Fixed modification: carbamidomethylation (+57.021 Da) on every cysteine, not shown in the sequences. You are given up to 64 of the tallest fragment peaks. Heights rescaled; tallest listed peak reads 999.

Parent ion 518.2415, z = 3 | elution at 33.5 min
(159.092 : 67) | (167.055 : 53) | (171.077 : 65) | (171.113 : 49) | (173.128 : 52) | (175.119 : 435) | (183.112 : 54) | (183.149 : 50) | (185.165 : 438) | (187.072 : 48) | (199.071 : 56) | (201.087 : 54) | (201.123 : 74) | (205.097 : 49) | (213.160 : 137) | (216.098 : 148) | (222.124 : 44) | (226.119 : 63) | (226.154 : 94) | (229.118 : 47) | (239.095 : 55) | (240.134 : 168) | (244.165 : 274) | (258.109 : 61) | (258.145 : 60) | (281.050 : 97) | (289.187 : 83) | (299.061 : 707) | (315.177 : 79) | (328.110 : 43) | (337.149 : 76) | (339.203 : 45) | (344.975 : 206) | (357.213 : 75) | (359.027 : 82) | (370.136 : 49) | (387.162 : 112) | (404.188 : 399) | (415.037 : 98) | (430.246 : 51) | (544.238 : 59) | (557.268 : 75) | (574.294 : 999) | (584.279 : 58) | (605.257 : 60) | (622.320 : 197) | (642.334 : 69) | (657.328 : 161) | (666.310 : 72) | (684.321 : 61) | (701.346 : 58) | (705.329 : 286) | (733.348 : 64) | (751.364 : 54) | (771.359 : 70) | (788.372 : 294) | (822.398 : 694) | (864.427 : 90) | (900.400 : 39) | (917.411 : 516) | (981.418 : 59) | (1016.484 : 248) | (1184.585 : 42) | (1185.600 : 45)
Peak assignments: 175.12: y1 +R | 404.19: y3 +ND | 574.29: y5 +GL | 705.33: y6 +M | 981.42: y8 +EM[Oxidation] | 216.10: b2 +TN | 701.35: b6 | 387.16: y3-NH3 | 557.27: y5-NH3 | 788.37: y7-CH4SO | 917.41: y8-CH4SO | 1016.48: y9-CH4SO | 199.07: b2-NH3 | 328.11: b3-NH3 | 684.32: b6-NH3 | 339.20: internal EKV-H2O | 357.21: internal EKV
Proposed peptide: TNEKVEM[Oxidation]MGLNDR
P(correct): 0.95
Alternative assignments: -
Modifications: oxidation on M7 | Theoretical neutral mass: 1551.7021 Da | Error: +0.3 ppm | Bonds covered: 7 of 12 | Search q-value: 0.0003 | Order not fixed by the main ion series: T1-N2, E3-V5, G9-L10, N11-D12

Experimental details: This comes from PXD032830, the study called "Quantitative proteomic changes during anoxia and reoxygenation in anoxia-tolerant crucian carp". The study asks how the proteome of the anoxia-tolerant crucian carp responds to anoxia and reoxygenation. Brain, heart and liver from fish kept in normoxia, five days of anoxia, or five days of anoxia plus one day of reoxygenation (six fish per group) were analysed by label-free proteomics. Experimental condition: organism: Carassius carassius. The protease used was trypsin. Recorded on Q Exactive.